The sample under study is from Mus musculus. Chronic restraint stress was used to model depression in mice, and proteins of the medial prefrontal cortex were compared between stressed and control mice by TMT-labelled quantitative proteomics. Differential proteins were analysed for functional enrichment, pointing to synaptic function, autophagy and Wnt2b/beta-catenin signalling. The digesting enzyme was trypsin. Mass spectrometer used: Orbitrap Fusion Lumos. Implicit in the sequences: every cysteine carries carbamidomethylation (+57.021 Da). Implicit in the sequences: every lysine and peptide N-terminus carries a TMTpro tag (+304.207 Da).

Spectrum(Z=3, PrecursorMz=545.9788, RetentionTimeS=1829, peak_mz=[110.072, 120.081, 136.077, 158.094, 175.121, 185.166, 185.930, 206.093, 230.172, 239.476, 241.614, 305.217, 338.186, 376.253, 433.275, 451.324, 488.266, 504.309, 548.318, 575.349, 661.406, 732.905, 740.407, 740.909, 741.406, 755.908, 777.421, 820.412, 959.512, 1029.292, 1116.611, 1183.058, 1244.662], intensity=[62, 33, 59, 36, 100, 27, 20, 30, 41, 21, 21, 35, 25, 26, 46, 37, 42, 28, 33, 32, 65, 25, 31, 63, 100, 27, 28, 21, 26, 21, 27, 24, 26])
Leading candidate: AGAAERDLPLYR
Confidence in the match: 0.99
Modifications: only the fixed ones
Formula: C66[13C]7H119N19[15N]2O21
Mass error: +4.9 ppm
Bonds covered: 8 of 11
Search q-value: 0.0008
Protein's organism: Mus musculus
Observed mass: 1634.915 Da
Residues the ladder does not order: E5-D7, P9-L10
Peak assignments:
- 175.121: y_1+
- 338.186: y_2+
- 548.318: y_4+
- 661.406: y_5+
- 376.253: b_1+
- 433.275: b_2+
- 504.309: b_3+
- 575.349: b_4+
- 488.266: b_7++
- 158.094: y_1-NH3+
- 136.077: immonium Y
- 305.217: tag ion